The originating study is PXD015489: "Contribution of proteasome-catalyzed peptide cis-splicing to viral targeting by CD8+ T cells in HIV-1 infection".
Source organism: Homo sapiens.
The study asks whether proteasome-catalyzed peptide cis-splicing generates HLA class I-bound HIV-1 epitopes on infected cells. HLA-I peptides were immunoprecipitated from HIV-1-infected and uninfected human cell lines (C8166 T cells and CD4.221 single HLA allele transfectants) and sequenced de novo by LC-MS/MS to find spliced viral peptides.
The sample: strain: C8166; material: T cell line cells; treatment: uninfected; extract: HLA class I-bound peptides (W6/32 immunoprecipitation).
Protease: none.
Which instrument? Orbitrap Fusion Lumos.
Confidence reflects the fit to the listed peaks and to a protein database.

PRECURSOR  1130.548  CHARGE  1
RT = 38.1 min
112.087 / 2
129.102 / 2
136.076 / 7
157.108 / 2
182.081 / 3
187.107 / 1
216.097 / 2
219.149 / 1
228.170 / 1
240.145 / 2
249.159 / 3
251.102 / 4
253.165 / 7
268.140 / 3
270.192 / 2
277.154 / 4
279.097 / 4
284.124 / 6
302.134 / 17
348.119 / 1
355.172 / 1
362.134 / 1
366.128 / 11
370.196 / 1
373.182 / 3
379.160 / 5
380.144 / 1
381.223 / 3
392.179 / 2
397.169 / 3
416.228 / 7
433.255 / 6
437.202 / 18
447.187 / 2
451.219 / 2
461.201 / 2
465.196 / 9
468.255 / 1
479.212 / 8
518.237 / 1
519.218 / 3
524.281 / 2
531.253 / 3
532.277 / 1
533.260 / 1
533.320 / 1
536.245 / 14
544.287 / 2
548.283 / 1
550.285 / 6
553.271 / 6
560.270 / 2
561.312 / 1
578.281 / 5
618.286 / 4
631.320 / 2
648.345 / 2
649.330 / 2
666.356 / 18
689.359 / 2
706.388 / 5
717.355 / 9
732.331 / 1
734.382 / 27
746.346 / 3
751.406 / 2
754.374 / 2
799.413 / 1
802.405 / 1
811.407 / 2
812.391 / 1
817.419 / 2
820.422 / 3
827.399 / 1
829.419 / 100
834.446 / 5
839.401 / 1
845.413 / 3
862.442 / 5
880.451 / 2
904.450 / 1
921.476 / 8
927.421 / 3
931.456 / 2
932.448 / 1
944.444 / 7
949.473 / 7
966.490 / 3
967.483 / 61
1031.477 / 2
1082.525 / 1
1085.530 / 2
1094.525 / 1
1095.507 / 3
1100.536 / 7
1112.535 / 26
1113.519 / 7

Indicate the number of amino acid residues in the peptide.
A total of 9 residues.

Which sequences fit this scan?
VSDYLRQSY
Match confidence: very strong

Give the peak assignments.
112.09,imm(R-NH3)
136.08,imm(Y)
182.08,y1
187.11,b2
216.10,int(QS)
249.16,int(YL-CO)
251.10,y2-H2O
270.19,int(LR)
277.15,int(YL)
279.10,int(DY)
302.13,b3
348.12,int(SDY-H2O)
366.13,int(SDY)
379.16,y3-H2O
392.18,int(DYL)
397.17,y3
433.26,int(YLR)
437.20,a4
447.19,b4-H2O
465.20,b4
479.21,int(SDYL)
536.25,y4-NH3
548.28,int(DYLR)
550.29,a5
553.27,y4
560.27,b5-H2O
561.31,int(YLRQ)
578.28,b5
648.35,y5-H2O
649.33,y5-NH3
666.36,y5
706.39,a6
717.36,b6-NH3
734.38,b6
811.41,y6-H2O
812.39,y6-NH3
829.42,y6
834.45,a7
845.41,b7-NH3
862.44,b7
921.48,a8
927.42,y7-NH3
931.46,b8-H2O
932.45,b8-NH3
944.44,y7
949.47,b8
1031.48,y8
1112.54,precursor-H2O
1113.52,precursor-NH3

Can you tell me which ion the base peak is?
m/z 829.419 is assigned as y6, that is, the last 6 residues (YLRQSY), charge 1+.